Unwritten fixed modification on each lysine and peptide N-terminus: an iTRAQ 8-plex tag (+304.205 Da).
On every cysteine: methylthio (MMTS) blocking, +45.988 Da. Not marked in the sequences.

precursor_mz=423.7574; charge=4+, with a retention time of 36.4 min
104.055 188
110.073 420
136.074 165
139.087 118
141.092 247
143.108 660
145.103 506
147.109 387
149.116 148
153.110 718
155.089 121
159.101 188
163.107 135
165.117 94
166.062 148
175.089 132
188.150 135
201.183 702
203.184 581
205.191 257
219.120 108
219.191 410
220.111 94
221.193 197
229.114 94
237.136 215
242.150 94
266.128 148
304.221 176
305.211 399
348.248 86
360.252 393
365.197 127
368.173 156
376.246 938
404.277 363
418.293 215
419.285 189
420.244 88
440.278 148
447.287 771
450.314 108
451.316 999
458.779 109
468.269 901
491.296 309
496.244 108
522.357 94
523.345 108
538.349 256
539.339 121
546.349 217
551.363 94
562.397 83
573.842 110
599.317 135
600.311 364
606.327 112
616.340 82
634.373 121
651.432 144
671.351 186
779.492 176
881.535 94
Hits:
* AAVMVHQLSK, confident, 99%
Elemental formula: C61[13C]14H130N20[15N]2O19S; Calculated mass: 1691.0014 Da; Matched intensity: 29%; Bonds covered: 8 of 9; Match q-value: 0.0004; Source protein: Catenin beta-1 (CTNNB1, P35222); Taxon: Homo sapiens; Order not shown by the fragments: M4-V5
Annotation: 110.073 is imm. H; 305.211 is whole tag; 368.173 is int. MVH; 376.246 is b1; 419.285 is a2; 447.287 is b2; 451.316 is y1; 458.779 is y5 2+; 538.349 is y2; 546.349 is b3; 651.432 is y3; 779.492 is y4

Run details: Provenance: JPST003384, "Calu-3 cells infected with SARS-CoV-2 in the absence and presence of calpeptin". The sample was sourced from Homo sapiens. Sample details: strain: Calu-3; material: cells. The protease here was trypsin. The spectra were recorded on TripleTOF 5600.